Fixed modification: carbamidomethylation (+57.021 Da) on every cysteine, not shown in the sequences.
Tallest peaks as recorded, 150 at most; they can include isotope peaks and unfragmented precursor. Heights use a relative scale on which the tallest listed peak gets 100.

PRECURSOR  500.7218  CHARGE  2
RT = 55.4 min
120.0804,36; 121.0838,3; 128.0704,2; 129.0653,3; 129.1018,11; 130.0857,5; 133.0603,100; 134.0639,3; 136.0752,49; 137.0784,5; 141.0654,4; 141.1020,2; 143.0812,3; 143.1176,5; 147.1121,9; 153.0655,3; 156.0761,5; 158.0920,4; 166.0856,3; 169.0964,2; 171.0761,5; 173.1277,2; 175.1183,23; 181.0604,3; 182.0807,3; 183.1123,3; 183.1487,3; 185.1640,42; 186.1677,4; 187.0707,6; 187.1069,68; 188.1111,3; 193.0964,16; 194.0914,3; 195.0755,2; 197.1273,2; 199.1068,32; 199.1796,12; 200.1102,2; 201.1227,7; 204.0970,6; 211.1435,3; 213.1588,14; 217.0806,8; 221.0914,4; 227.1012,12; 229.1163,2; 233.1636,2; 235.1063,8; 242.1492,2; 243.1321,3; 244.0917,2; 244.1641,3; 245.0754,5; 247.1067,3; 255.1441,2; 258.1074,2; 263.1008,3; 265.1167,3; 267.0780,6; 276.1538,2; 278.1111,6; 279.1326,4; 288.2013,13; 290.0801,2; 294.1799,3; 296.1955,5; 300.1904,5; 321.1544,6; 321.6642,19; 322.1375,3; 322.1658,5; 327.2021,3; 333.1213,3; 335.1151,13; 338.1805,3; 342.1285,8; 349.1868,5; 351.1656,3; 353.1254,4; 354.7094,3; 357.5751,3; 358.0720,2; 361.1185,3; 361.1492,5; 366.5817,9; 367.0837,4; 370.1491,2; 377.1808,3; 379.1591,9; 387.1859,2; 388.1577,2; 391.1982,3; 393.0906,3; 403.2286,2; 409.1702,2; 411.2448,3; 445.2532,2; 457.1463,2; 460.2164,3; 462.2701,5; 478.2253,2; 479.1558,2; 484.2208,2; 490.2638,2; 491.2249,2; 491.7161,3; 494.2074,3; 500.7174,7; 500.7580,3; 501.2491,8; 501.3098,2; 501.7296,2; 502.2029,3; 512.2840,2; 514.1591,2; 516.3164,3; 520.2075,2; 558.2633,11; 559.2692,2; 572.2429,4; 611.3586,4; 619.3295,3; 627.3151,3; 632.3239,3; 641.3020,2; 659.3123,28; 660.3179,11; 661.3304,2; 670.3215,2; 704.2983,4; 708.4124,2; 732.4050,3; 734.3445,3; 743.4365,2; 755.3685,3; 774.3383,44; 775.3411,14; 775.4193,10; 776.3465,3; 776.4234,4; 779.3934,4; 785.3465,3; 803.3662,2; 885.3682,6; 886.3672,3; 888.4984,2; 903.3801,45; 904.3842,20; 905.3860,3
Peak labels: 175.1183: y1; 338.1805: y2; 558.2633: y4; 659.3123: y5; 774.3383: y6; 903.3801: y7; 227.1012: b2; 342.1285: b3; 158.0920: y1-17; 321.1544: y2-17; 484.2208: y3-17; 641.3020: y5-18; 379.1591: y6-17^2; 885.3682: y7-18; 199.1068: a2; 491.7161: p-18^2; 500.7174: p^2; 322.1375: int TGY; 136.0752: Y immonium; 137.0784: Y immonium 13C; 200.1102: a2 13C; 559.2692: y4 13C; 660.3179: y5 13C; 775.3411: y6 13C; 776.3465: y6 13C2; 886.3672: y7-18 13C; 904.3842: y7 13C; 905.3860: y7 13C2
Possible peptides:
#1 PEDTGYYR (almost certain)
PTMs: none
Precursor error: -0.7 ppm
Share of listed intensity explained: 33%
Bonds covered: 6 of 7
From protein: Titin (Ttn, A2ASS6)
Position in protein: 33648-33655
Species: Mus musculus
Neutral mass: 999.429 Da
Stretches of unproven order: G5-Y6

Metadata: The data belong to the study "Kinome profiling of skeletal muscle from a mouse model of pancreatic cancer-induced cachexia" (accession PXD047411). The sample analysed here came from Mus musculus. Sample details: strain: C57BL/6J; material: quadriceps muscle; extract: multiplexed kinase inhibitor bead enrichment. The peptides come from proteins digested with trypsin. Instrument used: Q Exactive HF. Fragmentation used: HCD.